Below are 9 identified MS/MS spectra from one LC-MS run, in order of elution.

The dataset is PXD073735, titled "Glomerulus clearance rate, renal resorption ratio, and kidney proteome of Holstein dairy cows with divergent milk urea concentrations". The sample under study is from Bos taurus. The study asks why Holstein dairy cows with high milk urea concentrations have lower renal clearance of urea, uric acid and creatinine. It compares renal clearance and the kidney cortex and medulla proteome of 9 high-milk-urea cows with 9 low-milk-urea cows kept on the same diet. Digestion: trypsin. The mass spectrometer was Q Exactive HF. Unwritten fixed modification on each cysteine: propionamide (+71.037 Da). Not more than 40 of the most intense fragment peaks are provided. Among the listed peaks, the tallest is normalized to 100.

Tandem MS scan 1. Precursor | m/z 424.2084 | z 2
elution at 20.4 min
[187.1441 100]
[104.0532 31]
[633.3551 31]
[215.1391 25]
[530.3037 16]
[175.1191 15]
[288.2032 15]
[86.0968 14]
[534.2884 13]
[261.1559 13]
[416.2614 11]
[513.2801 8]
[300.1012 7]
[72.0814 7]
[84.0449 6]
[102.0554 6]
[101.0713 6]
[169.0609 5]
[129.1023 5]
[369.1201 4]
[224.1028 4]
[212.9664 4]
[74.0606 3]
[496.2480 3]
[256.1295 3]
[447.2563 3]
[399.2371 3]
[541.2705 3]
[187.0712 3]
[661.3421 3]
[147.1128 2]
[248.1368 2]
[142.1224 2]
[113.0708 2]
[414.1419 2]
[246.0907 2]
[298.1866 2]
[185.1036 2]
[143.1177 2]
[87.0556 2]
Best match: EGMNQLR
Probability: 99%
Modified residues: none | Mass error: +0.5 ppm | From protein: Aldehyde dehydrogenase family 3 member A2 (ALDH3A2, A0A3Q1LJ52) | Location: 478-484 | Taxon: Bos taurus | Order taken from the database: E1-G2
Marked peaks:
Imm-M 104.05
y4 530.30
y1 175.12
y2 288.20
Imm-L/I 86.10
y3 416.26
y4-17 513.28
b3-18 300.10
Imm-E-18 84.04
a1 102.06
Imm-Q 101.07
b2-18 169.06
y3-17 399.24
b2 187.07
y5 661.34
b4-18 414.14
Imm-N 87.06

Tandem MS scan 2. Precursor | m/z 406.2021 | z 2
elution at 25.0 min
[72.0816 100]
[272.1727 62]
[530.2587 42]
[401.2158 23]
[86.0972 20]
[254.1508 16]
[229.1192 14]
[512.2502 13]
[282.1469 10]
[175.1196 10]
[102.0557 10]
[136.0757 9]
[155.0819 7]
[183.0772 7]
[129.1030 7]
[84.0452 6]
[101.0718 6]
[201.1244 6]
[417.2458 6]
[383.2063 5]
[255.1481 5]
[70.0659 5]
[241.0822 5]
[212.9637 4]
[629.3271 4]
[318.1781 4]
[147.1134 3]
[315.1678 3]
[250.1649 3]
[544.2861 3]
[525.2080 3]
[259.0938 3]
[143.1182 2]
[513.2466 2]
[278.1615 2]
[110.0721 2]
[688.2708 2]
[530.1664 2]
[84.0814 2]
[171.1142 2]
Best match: (pyro)-QAVEEPR
Probability: 99%
Modified residues: cyclisation to pyroglutamate on the N-terminus | Mass error: +3.0 ppm | From protein: Glutathione hydrolase (GGT1, G3N2D8) | Location: 496-502 | Taxon: Bos taurus | Order taken from the database: Q1-A2
Marked peaks:
Imm-V 72.08
y2 272.17
y4 530.26
y3 401.22
a3 254.15
internal VE 229.12
y4-18 512.25
b3 282.15
y1 175.12
Imm-E 102.06
a2 155.08
b2 183.08
a1 84.05
Imm-Q 101.07
internal VE-28 201.12
y3-18 383.21
y2-17 255.15
Imm-P 70.07
internal EE-18 241.08
y5 629.33
y5(2+) 315.17
internal EE 259.09
internal AV-28 143.12
internal AV 171.11
Probable co-eluting peptide: SHGQDYLVGNK/3 at m/z 406.54, with y1 147.11, y3 318.18, y4 417.25, b5 525.21, b6 688.27

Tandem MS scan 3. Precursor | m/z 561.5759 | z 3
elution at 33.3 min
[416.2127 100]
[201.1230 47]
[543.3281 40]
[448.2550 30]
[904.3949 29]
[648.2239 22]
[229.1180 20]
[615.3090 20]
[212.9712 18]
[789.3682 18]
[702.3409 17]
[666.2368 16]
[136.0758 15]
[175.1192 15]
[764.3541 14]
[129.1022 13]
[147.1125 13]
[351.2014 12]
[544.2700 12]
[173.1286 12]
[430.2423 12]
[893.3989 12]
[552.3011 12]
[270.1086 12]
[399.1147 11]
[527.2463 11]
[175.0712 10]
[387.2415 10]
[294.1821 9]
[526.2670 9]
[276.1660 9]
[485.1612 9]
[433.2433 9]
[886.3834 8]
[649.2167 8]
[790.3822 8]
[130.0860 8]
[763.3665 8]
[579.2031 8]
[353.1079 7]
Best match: QDGDYSLDSSAQPGDK
Probability: 99%
Modified residues: none | Mass error: -0.5 ppm | From protein: 2-oxoadipate dehydrogenase complex component E1 (DHTKD1, A0A3Q1M6S6) | Location: 310-325 | Taxon: Bos taurus | Order taken from the database: Q1-Y5, P13-D15
Marked peaks:
y4 416.21
internal SL 201.12
y9 904.39
b6-18 648.22
internal LD 229.12
y6 615.31
y8 789.37
y7 702.34
b6 666.24
Imm-Y 136.08
y1-18 129.10
y1 147.11
y5 544.27
internal SL-28 173.13
internal PGD 270.11
b4-17 399.11
y5-17 527.25
internal SS 175.07
y9-18 886.38
y1-17 130.09
b5 579.20

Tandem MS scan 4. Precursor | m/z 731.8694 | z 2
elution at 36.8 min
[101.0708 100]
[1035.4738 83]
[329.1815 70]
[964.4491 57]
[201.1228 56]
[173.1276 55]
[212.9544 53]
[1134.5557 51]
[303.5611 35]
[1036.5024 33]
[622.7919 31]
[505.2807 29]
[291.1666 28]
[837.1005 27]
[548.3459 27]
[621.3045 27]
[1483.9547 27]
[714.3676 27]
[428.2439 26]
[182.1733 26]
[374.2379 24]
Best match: SLQVASQQGSWSGK
Probability: 99%
Modified residues: none | Mass error: +2.1 ppm | From protein: Superkiller complex protein 3 (SKIC3, A0A3Q1M8Y4) | Location: 1634-1647 | Taxon: Bos taurus | Order taken from the database: S1-L2, S6-Q7, G9-W11, S12-K14
Marked peaks:
Imm-Q 101.07
y10 1035.47
b3 329.18
y9 964.45
b2 201.12
a2 173.13
y11 1134.56
y3 291.17
y6 621.30
b7 714.37
b4 428.24

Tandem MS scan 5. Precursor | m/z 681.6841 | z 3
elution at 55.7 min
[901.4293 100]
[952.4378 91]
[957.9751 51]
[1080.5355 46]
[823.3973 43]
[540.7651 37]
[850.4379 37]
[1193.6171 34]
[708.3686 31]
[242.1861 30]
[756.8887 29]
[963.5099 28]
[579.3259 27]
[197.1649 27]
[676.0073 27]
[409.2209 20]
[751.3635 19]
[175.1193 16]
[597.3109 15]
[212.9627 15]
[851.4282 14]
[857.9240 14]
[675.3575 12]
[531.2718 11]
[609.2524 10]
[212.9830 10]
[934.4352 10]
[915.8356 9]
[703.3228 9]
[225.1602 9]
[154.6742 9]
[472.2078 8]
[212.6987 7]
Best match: KLSSDYGVLKEDEGIAYR
Probability: 99%
Modified residues: none | Mass error: -0.8 ppm | From protein: Peroxiredoxin-2 (PRDX2, Q9BGI3) | Location: 111-128 | Taxon: Bos taurus | Order taken from the database: S4-D5, G14-I15, A16-Y17
Marked peaks:
y16(2+) 901.43
y8 952.44
y17(2+) 957.98
y9 1080.54
y7 823.40
y9(2+) 540.77
b8 850.44
y10 1193.62
y6 708.37
b2 242.19
y13(2+) 756.89
b9 963.51
y5 579.33
precursor-17(3+) 676.01
y3 409.22
b7 751.36
y1 175.12
y10(2+) 597.31
y15(2+) 857.92
y12(2+) 675.36
b5 531.27
y8-18 934.44
b2-17 225.16

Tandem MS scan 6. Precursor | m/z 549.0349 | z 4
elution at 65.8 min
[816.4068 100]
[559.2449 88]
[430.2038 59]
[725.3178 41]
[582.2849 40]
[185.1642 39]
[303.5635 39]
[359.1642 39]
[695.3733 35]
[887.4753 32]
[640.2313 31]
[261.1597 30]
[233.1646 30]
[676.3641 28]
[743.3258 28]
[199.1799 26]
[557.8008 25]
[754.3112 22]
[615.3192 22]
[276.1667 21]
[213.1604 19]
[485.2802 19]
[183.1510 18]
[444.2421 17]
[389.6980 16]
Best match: RSDAEPSVFLFKPSDEQLK
Probability: 90%
Modified residues: none | Mass error: -0.4 ppm | From protein: IGK protein (IGK, Q05B55) | Location: 133-151 | Taxon: Bos taurus | Order taken from the database: R1-D3, P6-S7, F9-K12, P13-K19
Marked peaks:
y7 816.41
b5 559.24
b4 430.20
b7-18 725.32
b3 359.16
internal FL 261.16
internal FL-28 233.16
y11(2+) 676.36
b7 743.33

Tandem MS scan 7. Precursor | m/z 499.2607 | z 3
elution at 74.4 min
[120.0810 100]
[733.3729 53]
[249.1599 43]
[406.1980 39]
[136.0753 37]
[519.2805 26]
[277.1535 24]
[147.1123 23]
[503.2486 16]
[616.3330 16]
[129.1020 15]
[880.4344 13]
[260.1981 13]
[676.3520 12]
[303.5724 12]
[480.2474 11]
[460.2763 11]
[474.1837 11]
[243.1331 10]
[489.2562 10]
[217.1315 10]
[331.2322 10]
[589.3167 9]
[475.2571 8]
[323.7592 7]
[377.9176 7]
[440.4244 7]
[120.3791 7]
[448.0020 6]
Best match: YIELPFGSEEALK
Probability: 99%
Modified residues: none | Mass error: -0.2 ppm | From protein: Cathepsin S (CTSS, P25326) | Location: 227-239 | Taxon: Bos taurus | Order taken from the database: Y1-I2
Marked peaks:
Imm-F 120.08
y7 733.37
a2 249.16
b3 406.20
Imm-Y 136.08
b4 519.28
b2 277.15
y1 147.11
b5 616.33
y1-18 129.10
y8 880.43
y2 260.20
y6 676.35
y9-18(2+) 480.25
y4 460.28
internal IE 243.13
y9(2+) 489.26
y3 331.23
y5 589.32

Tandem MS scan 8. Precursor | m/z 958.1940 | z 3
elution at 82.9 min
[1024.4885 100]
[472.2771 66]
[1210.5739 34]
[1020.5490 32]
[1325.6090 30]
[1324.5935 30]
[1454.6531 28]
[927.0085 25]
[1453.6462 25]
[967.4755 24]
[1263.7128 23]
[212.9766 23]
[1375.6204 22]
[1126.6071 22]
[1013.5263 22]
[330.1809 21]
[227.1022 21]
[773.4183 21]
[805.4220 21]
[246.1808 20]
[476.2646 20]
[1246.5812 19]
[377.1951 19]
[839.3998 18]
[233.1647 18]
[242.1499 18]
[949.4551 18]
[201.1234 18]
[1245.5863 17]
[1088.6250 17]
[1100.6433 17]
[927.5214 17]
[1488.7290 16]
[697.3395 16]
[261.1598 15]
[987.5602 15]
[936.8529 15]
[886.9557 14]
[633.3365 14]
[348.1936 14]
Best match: M(ox)IGLEHPLIPVQHQYIITSTIPEVK
Probability: 90%
Modified residues: oxidation on M1 | Mass error: +1.2 ppm | From protein: Dimethylglycine dehydrogenase (DMGDH, F1MDJ6) | Location: 258-282 | Taxon: Bos taurus | Order taken from the database: M1-H6, P7-I9, P10-Q14, I17-I21, P22-E23, V24-K25
Marked peaks:
y4 472.28
b9 1020.55
y16(2+) 927.01
y11 1263.71
b14(2+) 805.42
y2 246.18
y19(2+) 1088.63
y10 1100.64
b6 697.34
y9 987.56
precursor-64(3+) 936.85
b15(2+) 886.96
b6-64 633.34
Probable co-eluting peptide: LFSIENWGGATFDVAMR/2 at m/z 957.46, with b2 261.16, y3 377.20, y4 476.26, y7 839.40, y10 1024.49, y13 1453.65

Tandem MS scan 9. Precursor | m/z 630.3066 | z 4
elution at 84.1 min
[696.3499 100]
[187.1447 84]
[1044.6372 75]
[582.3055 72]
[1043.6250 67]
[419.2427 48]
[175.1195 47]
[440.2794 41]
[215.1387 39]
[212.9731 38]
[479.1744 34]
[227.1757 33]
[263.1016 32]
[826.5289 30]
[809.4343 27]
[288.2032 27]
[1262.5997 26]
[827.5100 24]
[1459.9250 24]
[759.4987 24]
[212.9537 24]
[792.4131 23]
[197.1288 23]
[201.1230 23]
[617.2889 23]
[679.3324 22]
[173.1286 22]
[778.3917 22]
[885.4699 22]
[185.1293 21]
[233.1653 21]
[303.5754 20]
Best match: FDTDVELTYFHNGGILNYMIR
Probability: 90%
Modified residues: none | Mass error: -1.0 ppm | From protein: Cytoplasmic aconitate hydratase (ACO1, Q0VCU1) | Location: 865-885 | Taxon: Bos taurus | Order taken from the database: F1-D2, T3-D4, V5-I15
Marked peaks:
y5 696.35
y4 582.31
y3 419.24
y1 175.12
b4 479.17
b2 263.10
y6 809.43
y2 288.20
y6-17 792.41